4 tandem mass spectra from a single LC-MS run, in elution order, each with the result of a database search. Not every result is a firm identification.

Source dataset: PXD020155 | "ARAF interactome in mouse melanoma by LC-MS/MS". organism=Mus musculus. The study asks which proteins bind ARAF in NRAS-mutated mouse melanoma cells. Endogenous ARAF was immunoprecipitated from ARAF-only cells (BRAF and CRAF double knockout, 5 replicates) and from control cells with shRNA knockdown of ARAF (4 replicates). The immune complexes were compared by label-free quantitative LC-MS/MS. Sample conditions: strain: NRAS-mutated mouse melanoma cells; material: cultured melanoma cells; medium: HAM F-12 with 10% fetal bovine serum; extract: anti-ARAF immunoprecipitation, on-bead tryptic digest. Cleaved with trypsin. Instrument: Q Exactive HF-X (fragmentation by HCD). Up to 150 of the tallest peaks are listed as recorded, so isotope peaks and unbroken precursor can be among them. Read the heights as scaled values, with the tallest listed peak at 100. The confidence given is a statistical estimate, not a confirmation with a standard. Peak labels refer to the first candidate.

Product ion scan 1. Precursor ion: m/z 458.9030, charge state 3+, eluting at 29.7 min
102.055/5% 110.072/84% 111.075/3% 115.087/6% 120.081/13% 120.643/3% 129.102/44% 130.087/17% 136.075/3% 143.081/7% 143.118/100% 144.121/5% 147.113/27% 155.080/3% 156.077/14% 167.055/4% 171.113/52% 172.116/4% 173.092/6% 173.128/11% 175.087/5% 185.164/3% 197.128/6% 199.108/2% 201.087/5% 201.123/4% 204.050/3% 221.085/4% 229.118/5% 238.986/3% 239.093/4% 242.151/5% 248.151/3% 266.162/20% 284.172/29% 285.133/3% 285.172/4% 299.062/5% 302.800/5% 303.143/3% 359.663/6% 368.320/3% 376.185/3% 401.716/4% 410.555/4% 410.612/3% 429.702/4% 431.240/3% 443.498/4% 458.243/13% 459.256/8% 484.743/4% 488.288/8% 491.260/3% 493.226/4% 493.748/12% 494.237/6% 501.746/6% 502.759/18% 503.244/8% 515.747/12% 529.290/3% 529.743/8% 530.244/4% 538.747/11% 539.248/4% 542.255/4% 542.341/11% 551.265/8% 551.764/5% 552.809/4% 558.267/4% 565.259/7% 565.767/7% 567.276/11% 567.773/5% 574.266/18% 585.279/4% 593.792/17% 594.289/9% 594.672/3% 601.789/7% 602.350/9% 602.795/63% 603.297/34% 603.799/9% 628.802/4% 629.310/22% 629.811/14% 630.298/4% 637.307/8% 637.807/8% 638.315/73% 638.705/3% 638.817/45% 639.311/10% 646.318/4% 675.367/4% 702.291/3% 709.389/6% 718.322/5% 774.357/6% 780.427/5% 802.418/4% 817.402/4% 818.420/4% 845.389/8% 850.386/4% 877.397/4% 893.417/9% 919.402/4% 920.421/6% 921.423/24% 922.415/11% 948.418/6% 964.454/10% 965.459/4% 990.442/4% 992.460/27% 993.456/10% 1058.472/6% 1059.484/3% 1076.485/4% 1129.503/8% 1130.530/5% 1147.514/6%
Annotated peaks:
  147.113 y1 +K
  284.172 y2 +H
  431.240 y3 +F
  646.318 y5 +NT
  802.418 y6 +R
  401.716 y6++
  502.759 y7++ +W(+15.99)
  567.276 y8++ +E
  602.795 y9++ +A
  638.315 y10++ +A
  171.113 b2 +VA
  242.151 b3 +A
  129.102 y1-H2O
  130.087 y1-NH3
  266.162 y2-H2O
  629.310 y5-NH3
  493.748 y7-H2O++
  494.237 y7-NH3++
  558.267 y8-H2O++
  593.792 y9-H2O++
  143.118 a2
  115.087 int(AA-CO)
  143.081 int(AA)
  173.092 int(AE-CO)
  201.087 int(AE)
  285.133 int(FH)
  102.055 imm. E
  110.072 imm. H
  120.081 imm. F
  111.075 imm. H iso1
  144.121 a2 iso1
  172.116 b2 iso1
  285.172 y2 iso1
  567.773 y8++ iso1
  594.289 y9-H2O++ iso1
  603.297 y9++ iso1
  603.799 y9++ iso2
  638.817 y10++ iso1
Likeliest peptide: VAAEW(+15.99)RNTFHK
Conf.: 90%
Mods: oxidation on W5; Elemental formula: C62H91N19O17; Monoisotopic mass: 1373.6840 Da; Protein's organism: Mus musculus; Neutral mass: 1373.687 Da

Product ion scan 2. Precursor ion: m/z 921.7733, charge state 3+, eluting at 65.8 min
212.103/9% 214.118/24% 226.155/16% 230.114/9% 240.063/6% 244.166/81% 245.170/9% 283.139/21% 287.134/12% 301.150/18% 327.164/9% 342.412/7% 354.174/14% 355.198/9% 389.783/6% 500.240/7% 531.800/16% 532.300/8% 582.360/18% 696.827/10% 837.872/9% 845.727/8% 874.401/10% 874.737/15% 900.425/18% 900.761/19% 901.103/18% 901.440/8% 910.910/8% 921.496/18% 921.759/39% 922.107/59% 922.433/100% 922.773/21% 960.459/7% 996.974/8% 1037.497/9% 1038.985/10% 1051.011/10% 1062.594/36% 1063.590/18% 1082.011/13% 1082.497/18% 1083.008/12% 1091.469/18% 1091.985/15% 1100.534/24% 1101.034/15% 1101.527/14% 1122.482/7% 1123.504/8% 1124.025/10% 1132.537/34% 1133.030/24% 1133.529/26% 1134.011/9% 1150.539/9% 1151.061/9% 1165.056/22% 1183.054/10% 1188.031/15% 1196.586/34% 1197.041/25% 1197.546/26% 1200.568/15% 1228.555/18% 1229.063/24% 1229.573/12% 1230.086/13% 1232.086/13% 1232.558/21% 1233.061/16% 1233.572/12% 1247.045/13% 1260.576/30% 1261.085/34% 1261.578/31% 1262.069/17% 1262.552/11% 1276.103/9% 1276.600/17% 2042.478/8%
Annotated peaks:
  244.166 y2 +PK
  582.360 y5 +PIQ
  1062.594 y10
  531.800 y10++
  1082.011 y20++
  1132.537 y21++ +T
  1232.086 y23++ +AQ
  214.118 b3 +AAA
  301.150 b4 +S
  226.155 y2-H2O
  355.198 y3-NH3
  1100.534 y21-CH4SO++
  1124.025 y21-NH3++
  283.139 b4-H2O
  354.174 b5-H2O
  212.103 int(QT-H2O)
  230.114 int(QT)
  287.134 int(SAQ)
  245.170 y2 iso1
  532.300 y10++ iso1
  1063.590 y10 iso1
  1101.034 y21-CH4SO++ iso1
  1101.527 y21-CH4SO++ iso2
  1133.030 y21++ iso1
  1133.529 y21++ iso2
Likeliest peptide: AAASAQTSSAVETLPM(+15.99)MPPQSAPIQPK and a potassium ion in place of a proton (+37.956 Da), position not fixed by the fragments
Conf.: 20%
Runners-up: AAASAQTSSAVETLPMM(+15.99)PPQSAPIQPK with a potassium ion in place of a proton (+37.956 Da); the site is not settled (prob. 15%)
Neutral mass: 2762.298 Da

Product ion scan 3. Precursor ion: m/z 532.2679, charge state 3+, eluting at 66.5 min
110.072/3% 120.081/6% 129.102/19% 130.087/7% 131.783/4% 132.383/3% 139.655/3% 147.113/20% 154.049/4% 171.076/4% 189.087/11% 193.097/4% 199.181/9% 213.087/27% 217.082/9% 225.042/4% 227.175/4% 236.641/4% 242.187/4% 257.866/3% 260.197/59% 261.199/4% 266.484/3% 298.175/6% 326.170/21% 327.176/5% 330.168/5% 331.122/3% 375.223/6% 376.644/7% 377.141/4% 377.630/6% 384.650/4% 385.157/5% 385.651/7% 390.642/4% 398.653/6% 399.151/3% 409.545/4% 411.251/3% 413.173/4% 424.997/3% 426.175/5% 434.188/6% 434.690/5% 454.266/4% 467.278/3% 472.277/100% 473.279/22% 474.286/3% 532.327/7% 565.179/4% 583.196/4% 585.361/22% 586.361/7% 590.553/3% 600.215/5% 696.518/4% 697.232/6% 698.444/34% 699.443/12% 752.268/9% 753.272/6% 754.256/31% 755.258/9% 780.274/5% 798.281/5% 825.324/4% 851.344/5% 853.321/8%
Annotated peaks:
  147.113 y1 +K
  260.197 y2 +I
  375.223 y3 +D
  472.277 y4 +P
  236.641 y4++
  585.361 y5 +I
  698.444 y6 +I
  217.082 b2 +SE
  331.122 b3 +N
  583.196 b5 +VE(+23.96)
  697.232 b6 +N
  798.281 b7 +T
  129.102 y1-H2O
  130.087 y1-NH3
  242.187 y2-H2O
  454.266 y4-H2O
  565.179 b5-H2O
  780.274 b7-H2O
  189.087 a2
  199.181 int(II-CO)
  213.087 int(PD)
  227.175 int(II)
  326.170 int(IPD)
  261.199 y2 iso1
  327.176 int(IPD) iso1
  473.279 y4 iso1
  474.286 y4 iso2
  586.361 y5 iso1
  699.443 y6 iso1
Likeliest peptide: SENVENTVIIPDIK with an aluminium ion in place of three protons (+23.958 Da); the site is not settled
Conf.: 90%
Protein's organism: Mus musculus; Neutral mass: 1593.782 Da

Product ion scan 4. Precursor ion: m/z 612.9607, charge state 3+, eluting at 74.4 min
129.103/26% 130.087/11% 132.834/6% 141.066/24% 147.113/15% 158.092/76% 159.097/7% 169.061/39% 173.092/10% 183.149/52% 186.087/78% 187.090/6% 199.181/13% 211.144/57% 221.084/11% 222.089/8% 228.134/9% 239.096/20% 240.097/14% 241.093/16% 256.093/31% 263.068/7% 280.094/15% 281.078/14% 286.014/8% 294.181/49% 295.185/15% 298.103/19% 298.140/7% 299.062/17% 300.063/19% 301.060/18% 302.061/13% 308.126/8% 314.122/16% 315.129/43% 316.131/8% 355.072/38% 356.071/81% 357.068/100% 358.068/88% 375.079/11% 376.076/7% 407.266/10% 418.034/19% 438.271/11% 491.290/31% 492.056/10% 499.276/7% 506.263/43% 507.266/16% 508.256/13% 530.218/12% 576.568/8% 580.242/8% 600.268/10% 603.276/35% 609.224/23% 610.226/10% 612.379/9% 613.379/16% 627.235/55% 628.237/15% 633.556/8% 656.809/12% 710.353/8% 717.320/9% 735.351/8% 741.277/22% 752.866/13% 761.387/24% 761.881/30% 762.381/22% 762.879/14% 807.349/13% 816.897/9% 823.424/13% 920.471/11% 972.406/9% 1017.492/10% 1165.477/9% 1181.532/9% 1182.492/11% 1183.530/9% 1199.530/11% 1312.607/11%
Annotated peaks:
  147.113 y1 +K
  294.181 y2 +F
  506.263 y4 +PD
  972.406 y8
  1199.530 y10 +NL
  600.268 y10++
  1312.607 y11 +I
  656.809 y11++
  761.881 y13++ +PL
  508.256 y13+++
  186.087 b2 +NA
  315.129 b3 +E
  129.103 y1-H2O
  130.087 y1-NH3
  603.276 y5-NH3
  717.320 y6-NH3
  1181.532 y10-H2O
  1182.492 y10-NH3
  752.866 y13-H2O++
  169.061 b2-NH3
  298.103 b3-NH3
  158.092 a2
  298.140 int(AEP)
  438.271 int(PLIN)
  159.097 a2 iso1
  187.090 b2 iso1
  295.185 y2 iso1
  316.131 b3 iso1
  507.266 y4 iso1
  762.381 y13++ iso1
  762.879 y13++ iso2
Likeliest peptide: NAEPLINLDVNNPDFK with an aluminium ion in place of three protons (+23.958 Da); the site is not settled
Conf.: 90%
Protein's organism: Mus musculus; Neutral mass: 1835.860 Da